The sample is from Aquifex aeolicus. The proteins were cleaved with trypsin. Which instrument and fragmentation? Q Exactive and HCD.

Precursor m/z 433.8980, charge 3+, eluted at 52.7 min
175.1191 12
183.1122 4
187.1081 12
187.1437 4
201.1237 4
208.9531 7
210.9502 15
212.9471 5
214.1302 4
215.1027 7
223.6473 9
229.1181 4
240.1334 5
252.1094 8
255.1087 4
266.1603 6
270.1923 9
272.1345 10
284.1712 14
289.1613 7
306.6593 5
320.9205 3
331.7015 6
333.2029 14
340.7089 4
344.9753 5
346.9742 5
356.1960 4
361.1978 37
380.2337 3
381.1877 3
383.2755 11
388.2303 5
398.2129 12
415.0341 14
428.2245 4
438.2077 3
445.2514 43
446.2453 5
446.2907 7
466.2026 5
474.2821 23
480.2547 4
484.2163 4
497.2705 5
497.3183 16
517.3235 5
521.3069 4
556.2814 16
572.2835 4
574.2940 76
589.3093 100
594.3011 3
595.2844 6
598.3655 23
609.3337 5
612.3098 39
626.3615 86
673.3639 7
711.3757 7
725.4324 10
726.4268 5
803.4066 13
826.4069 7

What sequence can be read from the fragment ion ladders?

With m/z 433.8980 and charge 3+, the precursor has a neutral mass of 1298.672 Da.

Here is the y series, read from the C-terminus and starting from water plus a proton (19.018):
y2 284.1712: +265.1534 = a gap (could be H + K, in either order)
y3 398.2129: +114.0417 = N
y5 612.3098: +214.0969 = a gap (could be D + V, in either order)
y6 711.3757: +99.0659 = V
y7 826.4069: +115.0312 = D
The last y ion falls 473.27 short of MH+, which corresponds to an open gap

Beginning at a proton (1.007), read the b ions from the N-terminus:
b2 214.1302: +213.1229 = a gap (could be G + R, or N + V, in either order)
b3 361.1978: +147.0676 = F
b4 474.2821: +113.0843 = L/I
b5 589.3093: +115.0272 = D
b7 803.4066: +214.0973 = a gap (could be D + V, in either order)

The complement of y 612.3098 lies 115.03 from b 803.4066: D
The complement of y 398.2129 lies 99.07 from b 803.4066: V

Combined: [213.1229]FLDVDVN[265.1534]. These steps give only the mass of each gap. L stands for leucine or isoleucine, which have the same mass.

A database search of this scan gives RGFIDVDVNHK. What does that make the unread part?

Gap 213.1229 -> RG (213.123)
Gap 265.1534 -> HK (265.154)
Its calculated mass is 1298.673 Da, and the precursor gives 1298.672.

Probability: 99%
Assigned peaks: y2 = 284.1712, y3 = 398.2129, y5 = 612.3098, y5++ = 306.6593, y6 = 711.3757, y6++ = 356.1960, y7 = 826.4069, b2 = 214.1302, b3 = 361.1978, b4 = 474.2821, b5 = 589.3093, b7 = 803.4066, y2-H2O = 266.1603, y3-NH3 = 381.1877, y4-NH3 = 480.2547, y5-H2O = 594.3011, y5-NH3 = 595.2844, a3 = 333.2029, a4 = 446.2907, p-NH3+++ = 428.2245, internal DVNH = 466.2026
Another precursor seems to contribute: RIINEVEGVNR (3+, m/z 433.58): y1 = 175.1191, b2 = 270.1923, y2 = 289.1613, b3 = 383.2755, y3 = 388.2303, y4 = 445.2514, b4 = 497.3183, y5 = 574.2940, b5 = 626.3615, y6 = 673.3639, b6 = 725.4324